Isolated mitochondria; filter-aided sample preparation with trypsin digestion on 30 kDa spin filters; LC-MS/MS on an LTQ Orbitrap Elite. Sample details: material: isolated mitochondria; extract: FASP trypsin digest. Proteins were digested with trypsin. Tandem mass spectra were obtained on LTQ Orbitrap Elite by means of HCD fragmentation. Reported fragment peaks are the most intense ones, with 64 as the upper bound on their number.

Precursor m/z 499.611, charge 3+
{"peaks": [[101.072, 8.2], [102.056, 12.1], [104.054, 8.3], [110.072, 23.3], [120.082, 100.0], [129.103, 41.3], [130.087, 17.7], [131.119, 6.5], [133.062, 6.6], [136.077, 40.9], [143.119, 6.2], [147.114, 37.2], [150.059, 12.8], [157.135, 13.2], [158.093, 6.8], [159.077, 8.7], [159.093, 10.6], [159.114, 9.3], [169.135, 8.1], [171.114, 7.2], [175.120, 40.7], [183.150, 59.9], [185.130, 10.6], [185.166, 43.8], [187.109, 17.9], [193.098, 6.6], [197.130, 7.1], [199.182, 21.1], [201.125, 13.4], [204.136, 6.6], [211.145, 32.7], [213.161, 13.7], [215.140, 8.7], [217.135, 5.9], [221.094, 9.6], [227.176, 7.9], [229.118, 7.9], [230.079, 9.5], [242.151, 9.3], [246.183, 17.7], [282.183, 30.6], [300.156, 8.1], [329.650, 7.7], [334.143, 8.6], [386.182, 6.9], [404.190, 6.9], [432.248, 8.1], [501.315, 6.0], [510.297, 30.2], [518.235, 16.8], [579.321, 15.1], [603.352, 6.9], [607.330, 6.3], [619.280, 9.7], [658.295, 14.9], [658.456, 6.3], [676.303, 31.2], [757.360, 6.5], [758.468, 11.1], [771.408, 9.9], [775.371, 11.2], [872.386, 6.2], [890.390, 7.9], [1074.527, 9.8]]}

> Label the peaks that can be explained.
175.120 is y1 +R; 404.190 is y3 +ND; 518.235 is y4 +N; 619.280 is y5 +T; 676.303 is y6 +G; 775.371 is y7 +V; 890.390 is y8 +D; 1074.527 is y10 +AL; 213.161 is b2 +VL; 158.093 is y1-NH3; 386.182 is y3-H2O; 658.295 is y6-H2O; 329.650 is y6-H2O++; 757.360 is y7-H2O; 872.386 is y8-H2O; 185.166 is a2; 282.183 is internal PIA; 300.156 is internal ALD; 510.297 is internal PIALD

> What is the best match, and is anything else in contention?
VLPIALDVGTNNDR 0.99